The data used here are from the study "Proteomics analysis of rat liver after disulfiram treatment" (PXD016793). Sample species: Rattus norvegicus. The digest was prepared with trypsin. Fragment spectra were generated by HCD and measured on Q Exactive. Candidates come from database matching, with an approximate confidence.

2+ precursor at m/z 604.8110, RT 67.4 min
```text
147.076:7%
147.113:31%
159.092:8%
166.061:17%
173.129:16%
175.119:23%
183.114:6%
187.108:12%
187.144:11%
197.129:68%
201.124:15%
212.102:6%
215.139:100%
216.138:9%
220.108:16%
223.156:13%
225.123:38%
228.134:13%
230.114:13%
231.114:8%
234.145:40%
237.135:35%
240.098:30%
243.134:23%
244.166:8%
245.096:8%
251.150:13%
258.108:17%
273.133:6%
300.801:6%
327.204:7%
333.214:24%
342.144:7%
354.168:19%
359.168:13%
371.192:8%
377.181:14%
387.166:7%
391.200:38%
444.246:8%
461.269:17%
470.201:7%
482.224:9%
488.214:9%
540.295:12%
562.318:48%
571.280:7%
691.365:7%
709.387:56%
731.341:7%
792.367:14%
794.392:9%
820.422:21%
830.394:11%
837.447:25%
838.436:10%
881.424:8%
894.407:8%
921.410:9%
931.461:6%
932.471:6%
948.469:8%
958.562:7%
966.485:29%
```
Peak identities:
215.139 → a2
709.387 → y6
562.318 → y5
234.145 → y2
225.123 → b2-18
147.113 → y1
240.098 → int. EQ-18
966.485 → y8
837.447 → y7
333.214 → y3
243.134 → b2
820.422 → y7-17
354.168 → b3-18
461.269 → y4
258.108 → int. EQ
377.181 → int. QFT
230.114 → int. TQ
359.168 → int. QFT-18
228.134 → int. QV
540.295 → y9^2
187.108 → int. VS
482.224 → b4-18
444.246 → y4-17
948.469 → y8-18
371.192 → int. LEQ
212.102 → int. TQ-18
Proposed peptide: ELEQFTQVSK
Match confidence: 0.99
Modifications: none; Molecular formula: C53H85N13O19; Monoisotopic mass: 1207.6085 Da; Precursor mass error: -0.8 ppm; Explained intensity: 57%; Backbone bonds with an ion: 9 of 9; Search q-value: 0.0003; Protein: NADH dehydrogenase [ubiquinone] 1 beta subcomplex subunit 10 (Ndufb10, A6HCX0); Location: 128-137; Taxon: Rattus norvegicus; Residues the ladder does not order: none